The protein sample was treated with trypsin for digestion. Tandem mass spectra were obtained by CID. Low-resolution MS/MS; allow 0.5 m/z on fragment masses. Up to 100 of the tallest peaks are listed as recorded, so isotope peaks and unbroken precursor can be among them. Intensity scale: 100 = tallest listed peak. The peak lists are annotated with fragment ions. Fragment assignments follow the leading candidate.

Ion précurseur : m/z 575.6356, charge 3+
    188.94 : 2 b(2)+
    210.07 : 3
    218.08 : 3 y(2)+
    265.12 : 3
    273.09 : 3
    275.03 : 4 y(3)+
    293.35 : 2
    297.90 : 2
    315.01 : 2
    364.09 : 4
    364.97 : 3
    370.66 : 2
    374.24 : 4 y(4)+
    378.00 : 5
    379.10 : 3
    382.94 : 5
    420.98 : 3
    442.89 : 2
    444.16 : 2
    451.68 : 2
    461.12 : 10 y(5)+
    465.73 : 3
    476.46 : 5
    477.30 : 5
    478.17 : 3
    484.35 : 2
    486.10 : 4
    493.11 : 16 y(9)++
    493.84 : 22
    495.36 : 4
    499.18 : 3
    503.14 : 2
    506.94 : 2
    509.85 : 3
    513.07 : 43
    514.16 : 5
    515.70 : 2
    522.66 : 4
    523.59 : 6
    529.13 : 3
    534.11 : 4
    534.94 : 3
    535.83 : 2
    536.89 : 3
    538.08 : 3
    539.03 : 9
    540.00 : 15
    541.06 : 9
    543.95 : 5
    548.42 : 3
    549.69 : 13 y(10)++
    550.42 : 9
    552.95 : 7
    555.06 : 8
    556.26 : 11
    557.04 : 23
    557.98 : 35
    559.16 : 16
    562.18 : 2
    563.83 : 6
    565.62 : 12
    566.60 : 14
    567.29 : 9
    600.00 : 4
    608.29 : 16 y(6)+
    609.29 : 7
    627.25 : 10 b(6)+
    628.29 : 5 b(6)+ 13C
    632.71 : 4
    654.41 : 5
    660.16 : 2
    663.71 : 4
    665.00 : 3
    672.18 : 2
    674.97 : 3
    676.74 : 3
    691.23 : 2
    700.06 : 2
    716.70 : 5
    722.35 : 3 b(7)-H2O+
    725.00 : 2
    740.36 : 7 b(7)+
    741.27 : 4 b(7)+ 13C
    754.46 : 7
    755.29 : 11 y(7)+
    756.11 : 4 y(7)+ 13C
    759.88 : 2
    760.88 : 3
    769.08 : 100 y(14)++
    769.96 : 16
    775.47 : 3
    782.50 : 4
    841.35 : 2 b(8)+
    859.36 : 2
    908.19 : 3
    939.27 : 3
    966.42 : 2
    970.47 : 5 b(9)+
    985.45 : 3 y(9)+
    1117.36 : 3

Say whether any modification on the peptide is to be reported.
No.

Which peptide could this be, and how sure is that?
GMPLEVITEFFSVGAK, 0.99

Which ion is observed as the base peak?
m/z 769.08 = y(14)++; the last 14 residues (PLEVITEFFSVGAK), charge 2+.

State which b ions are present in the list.
b2, b6, b7, b8 and b9.

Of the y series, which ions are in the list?
y2, y3, y4, y5, y6, y7, y9, y10 and y14.

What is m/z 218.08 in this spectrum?
For m/z 218.08, the assignment is y(2)+: the last 2 residues (AK), charge 1+.